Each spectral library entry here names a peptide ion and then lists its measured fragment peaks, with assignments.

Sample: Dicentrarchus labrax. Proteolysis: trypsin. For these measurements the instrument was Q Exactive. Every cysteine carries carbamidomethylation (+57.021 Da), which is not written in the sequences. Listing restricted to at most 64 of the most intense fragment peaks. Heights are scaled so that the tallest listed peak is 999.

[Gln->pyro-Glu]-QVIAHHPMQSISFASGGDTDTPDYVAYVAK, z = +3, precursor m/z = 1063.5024
<223.050, 166>
<283.346, 166>
<296.197, 220> <a3>
<300.121, 156>
<304.346, 145>
<312.553, 138>
<317.218, 363> <y3>
<442.740, 166>
<480.282, 344> <y4>
<483.674, 164>
<504.291, 202> <a5>
<532.289, 263> <b5>
<547.763, 206> <b10-H2O²⁺>
<551.319, 334> <y5>
<556.769, 230> <b10²⁺>
<641.354, 274> <a6>
<647.821, 558> <b12-H2O²⁺>
<648.323, 564> <b12-H2O²⁺ 13C>
<650.388, 204> <y6>
<656.825, 215> <b12²⁺>
<669.346, 999> <b6>
<813.449, 198> <y7>
<814.454, 212>
<1025.524, 950> <y9>
<1097.905, 195>
<1126.574, 323> <y10>
<1207.594, 225> <b11-H2O>
<1225.618, 252> <b11>
<1242.602, 207>
<1294.636, 259> <b12-H2O>
<1312.653, 297> <b12>
<1457.659, 185>
<1530.747, 328> <b14>
<1571.723, 358> <y15>
<1659.753, 263>
<2665.428, 178>
ID confidence: 0.99

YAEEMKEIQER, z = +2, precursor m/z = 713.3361
<102.958, 303>
<111.312, 312>
<114.548, 310>
<116.790, 287>
<117.282, 327>
<119.020, 334>
<135.715, 350>
<136.076, 859> <imm(Y)>
<175.119, 608> <y1>
<196.772, 385>
<207.113, 795> <a2>
<235.108, 453> <b2>
<259.091, 317> <EE internal>
<335.396, 332>
<401.269, 338>
<423.076, 347>
<442.747, 399>
<468.776, 399>
<493.196, 362> <b4>
<533.772, 365>
<545.301, 356> <y4>
<674.346, 852> <y5>
<711.017, 369>
<735.554, 436>
<802.441, 999> <y6>
<933.480, 757> <y7>
<1062.527, 351> <y8>
ID confidence: 0.99

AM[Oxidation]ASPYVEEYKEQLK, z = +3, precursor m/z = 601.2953
<127.087, 104>
<129.066, 70>
<129.102, 385> <y1-H2O>
<130.086, 144> <y1-NH3>
<136.076, 383> <imm(Y)>
<138.055, 999>
<141.066, 51>
<147.113, 283> <y1>
<155.081, 237> <b2-CH4SO>
<157.097, 115>
<158.093, 110>
<171.113, 62>
<173.129, 99>
<175.119, 182>
<177.102, 228>
<186.088, 157>
<187.108, 52>
<187.144, 278>
<196.769, 51>
<199.181, 62>
<202.054, 215>
<205.097, 64>
<215.139, 160>
<219.080, 259> <b2>
<229.093, 53>
<233.129, 208>
<235.144, 60>
<238.119, 75>
<240.134, 69>
<243.109, 83>
<251.150, 65>
<258.145, 90>
<260.197, 82> <y2>
<261.123, 220>
<272.172, 61>
<287.150, 61>
<290.117, 68> <b3>
<297.156, 68>
<348.157, 62> <SPY internal>
<360.192, 94> <PYV internal>
<442.735, 52>
<583.309, 64> <y9²⁺>
<604.302, 56>
<616.342, 61>
<645.394, 101> <y5>
<713.367, 229> <y11²⁺>
<731.427, 67>
<750.879, 70>
<757.381, 58>
<764.333, 76>
<770.315, 57>
<792.404, 67> <y13²⁺>
<808.457, 104> <y6>
<860.476, 120>
<862.479, 88>
<887.496, 67>
<937.497, 140> <y7>
<988.545, 148>
<989.524, 57>
<1016.558, 60>
<1039.509, 57>
<1066.538, 290> <y8>
<1165.610, 155> <y9>
<1328.666, 105> <y10>
ID confidence: 0.99